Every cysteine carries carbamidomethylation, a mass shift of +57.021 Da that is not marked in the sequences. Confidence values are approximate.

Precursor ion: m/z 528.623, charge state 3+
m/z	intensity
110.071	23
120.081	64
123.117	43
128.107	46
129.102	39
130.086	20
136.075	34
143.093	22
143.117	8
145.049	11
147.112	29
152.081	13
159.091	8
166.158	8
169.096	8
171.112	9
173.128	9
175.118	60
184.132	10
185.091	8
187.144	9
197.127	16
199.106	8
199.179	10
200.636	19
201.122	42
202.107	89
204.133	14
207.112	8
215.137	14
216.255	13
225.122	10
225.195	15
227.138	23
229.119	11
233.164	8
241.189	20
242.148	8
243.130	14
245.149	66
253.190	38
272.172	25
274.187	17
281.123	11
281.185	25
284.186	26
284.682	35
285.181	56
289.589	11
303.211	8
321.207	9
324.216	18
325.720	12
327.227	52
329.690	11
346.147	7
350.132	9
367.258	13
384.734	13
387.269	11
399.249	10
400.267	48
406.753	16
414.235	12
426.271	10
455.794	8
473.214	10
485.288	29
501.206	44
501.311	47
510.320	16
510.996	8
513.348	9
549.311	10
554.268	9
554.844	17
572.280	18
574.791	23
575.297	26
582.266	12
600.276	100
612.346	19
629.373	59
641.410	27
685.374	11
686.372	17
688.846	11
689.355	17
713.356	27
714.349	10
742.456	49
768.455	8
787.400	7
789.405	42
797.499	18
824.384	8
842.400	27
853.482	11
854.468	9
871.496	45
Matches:
  [+42.0106]-HTGYVIELQNIVR, probability 75%
Precursor neutral mass: 1582.847 Da
Fragment ions:
m/z 600.276: b5
m/z 175.118: y1
m/z 629.373: y5
m/z 742.456: y6
m/z 501.311: y4
m/z 871.496: y7
m/z 501.206: b4
m/z 136.075: Imm-Y
m/z 842.400: b7
m/z 713.356: b6
m/z 110.071: Imm-H
m/z 612.346: y5-NH3
m/z 572.280: a5
m/z 274.187: y2
m/z 152.081: a1
m/z 582.266: b5-H2O
m/z 387.269: y3
m/z 853.482: y7-H2O
m/z 281.123: b2
m/z 473.214: a4
m/z 854.468: y7-NH3
m/z 824.384: b7-H2O

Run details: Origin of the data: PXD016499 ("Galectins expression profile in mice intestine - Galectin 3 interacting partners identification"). The sample was prepared from Mus musculus. Sample details: strain: C57BL/6; material: jejunum enterocytes. The enzyme used for digestion was trypsin. Fragmentation method: HCD.